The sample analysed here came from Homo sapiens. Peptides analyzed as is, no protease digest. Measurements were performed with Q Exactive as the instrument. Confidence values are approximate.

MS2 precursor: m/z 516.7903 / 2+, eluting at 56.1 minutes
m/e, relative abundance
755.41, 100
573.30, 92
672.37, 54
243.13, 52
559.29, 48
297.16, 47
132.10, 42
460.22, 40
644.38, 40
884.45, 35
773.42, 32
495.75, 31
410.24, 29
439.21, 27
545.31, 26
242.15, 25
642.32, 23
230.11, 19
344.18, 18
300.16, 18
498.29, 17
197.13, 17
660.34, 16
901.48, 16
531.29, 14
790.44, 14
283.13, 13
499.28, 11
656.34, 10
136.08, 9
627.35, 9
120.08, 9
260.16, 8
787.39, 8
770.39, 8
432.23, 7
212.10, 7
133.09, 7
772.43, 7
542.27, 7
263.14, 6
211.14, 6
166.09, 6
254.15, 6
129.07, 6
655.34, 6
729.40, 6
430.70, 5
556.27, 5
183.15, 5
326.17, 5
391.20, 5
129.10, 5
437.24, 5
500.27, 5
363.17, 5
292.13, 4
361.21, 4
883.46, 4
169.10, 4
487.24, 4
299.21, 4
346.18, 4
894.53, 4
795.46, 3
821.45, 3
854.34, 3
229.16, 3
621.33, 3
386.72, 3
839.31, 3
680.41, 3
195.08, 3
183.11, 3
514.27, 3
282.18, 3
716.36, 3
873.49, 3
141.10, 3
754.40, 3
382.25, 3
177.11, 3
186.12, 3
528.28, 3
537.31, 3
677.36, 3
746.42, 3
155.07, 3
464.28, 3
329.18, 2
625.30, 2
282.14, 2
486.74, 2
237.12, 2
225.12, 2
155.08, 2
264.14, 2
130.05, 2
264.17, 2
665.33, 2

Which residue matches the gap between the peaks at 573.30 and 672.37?
Peak-to-peak difference 99.07; matches valine (V), residue mass 99.07.

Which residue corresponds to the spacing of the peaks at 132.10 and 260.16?
The residue matching the gap of 128.06 is glutamine (Q), residue mass 128.06.

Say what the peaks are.
132.10 y1, 136.08 immonium Y, 141.10 PA-CO internal, 169.10 PA internal, 183.15 a2, 211.14 b2, 212.10 TQ-H2O internal, 230.11 TQ internal, 242.15 y2-H2O, 243.13 y2-NH3, 260.16 y2, 263.14 YV internal, 264.17 b3-H2O, 282.18 b3, 292.13 QY internal, 297.16 PAQ internal, 329.18 VTQ internal, 344.18 y3-NH3, 361.21 y3, 363.17 AQY internal, 382.25 a4, 391.20 QYV internal, 410.24 b4, 460.22 PAQY internal, 545.31 a5, 556.27 b5-NH3, 559.29 PAQYV internal, 573.30 b5, 644.38 a6, 655.34 b6-NH3, 660.34 PAQYVT internal, 672.37 b6, 755.41 b7-H2O, 773.42 b7, 873.49 a8, 883.46 b8-H2O, 884.45 b8-NH3, 901.48 b8

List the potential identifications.
1. LPAQYVTQL [high, 99%]

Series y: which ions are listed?
y1, y2 and y3.

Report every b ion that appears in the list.
b2, b3, b4, b5, b6, b7 and b8.

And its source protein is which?
Protein lin-54 homolog (LIN54, Q6MZP7), residues 473 to 481.

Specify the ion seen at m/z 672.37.
m/z: 672.37 | Ion: b6 | Description: the first 6 residues (LPAQYV), charge 1+